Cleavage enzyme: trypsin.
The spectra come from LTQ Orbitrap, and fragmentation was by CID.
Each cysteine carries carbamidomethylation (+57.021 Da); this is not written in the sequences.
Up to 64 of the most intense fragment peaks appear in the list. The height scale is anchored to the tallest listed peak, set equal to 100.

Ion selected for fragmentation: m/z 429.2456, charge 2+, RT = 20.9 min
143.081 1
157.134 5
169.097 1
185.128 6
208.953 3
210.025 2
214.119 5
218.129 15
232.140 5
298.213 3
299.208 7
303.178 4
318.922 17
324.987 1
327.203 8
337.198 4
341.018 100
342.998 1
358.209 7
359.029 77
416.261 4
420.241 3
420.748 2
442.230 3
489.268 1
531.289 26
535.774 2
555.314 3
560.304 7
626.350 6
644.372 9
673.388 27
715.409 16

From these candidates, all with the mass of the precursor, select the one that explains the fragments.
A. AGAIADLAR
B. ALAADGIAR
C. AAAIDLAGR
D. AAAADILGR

Candidate C, AAAIDLAGR.

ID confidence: confident, 99%
Fragment annotation: 143.081 b2+, 214.119 b3+, 232.140 y2+, 299.208 a4+, 303.178 y3+, 327.203 b4+, 358.209 y7++, 416.261 y4+, 420.241 prec-H2O++, 442.230 b5+, 531.289 y5+, 555.314 b6+, 626.350 b7+, 644.372 y6+, 715.409 y7+